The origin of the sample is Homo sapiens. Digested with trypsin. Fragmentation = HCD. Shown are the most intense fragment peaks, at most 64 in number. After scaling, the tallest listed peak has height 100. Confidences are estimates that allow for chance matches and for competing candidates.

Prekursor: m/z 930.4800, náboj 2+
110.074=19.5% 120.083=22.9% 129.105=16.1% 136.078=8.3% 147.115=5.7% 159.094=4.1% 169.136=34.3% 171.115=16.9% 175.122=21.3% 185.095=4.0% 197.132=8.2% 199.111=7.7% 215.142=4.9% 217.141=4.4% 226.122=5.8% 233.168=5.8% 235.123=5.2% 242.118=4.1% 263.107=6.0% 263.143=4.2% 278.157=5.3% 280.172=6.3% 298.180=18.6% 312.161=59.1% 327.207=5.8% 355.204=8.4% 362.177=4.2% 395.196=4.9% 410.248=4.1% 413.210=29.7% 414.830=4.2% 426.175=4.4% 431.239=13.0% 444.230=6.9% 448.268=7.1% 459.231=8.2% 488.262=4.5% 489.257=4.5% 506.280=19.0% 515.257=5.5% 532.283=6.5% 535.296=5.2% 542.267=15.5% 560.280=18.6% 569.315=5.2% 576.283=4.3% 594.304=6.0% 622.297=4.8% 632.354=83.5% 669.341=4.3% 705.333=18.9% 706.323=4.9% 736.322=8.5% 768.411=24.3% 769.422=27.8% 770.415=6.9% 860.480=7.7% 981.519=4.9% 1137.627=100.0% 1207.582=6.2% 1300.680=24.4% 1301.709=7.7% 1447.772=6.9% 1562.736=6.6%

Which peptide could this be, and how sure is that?
1) TPVDFYPSALHPSGLMK - 0.99

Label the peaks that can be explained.
y1: 147.115
y2: 278.157
y4: 448.268
y5: 535.296
y6: 632.354
y7: 769.422
y11: 1137.627
y11(2+): 569.315
y12: 1300.680
y13: 1447.772
b2: 199.111
b3: 298.180
b4: 413.210
b5: 560.280
y1-H2O: 129.105
y4-NH3: 431.239
b3-H2O: 280.172
b4-H2O: 395.196
b5-H2O: 542.267
b6-H2O: 705.333
a2: 171.115
a5: 532.283
int PV-CO: 169.136
int PS: 185.095
int PV: 197.132
int HP: 235.123
int PSG: 242.118
int DF: 263.107
int PVD: 312.161
int PSGL: 355.204
int VDF: 362.177
int DFY: 426.175
int PVDF: 459.231
int PSALH: 506.280
int PVDFY: 622.297
Imm-H: 110.074
Imm-F: 120.083
Imm-Y: 136.078

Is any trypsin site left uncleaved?
No, none.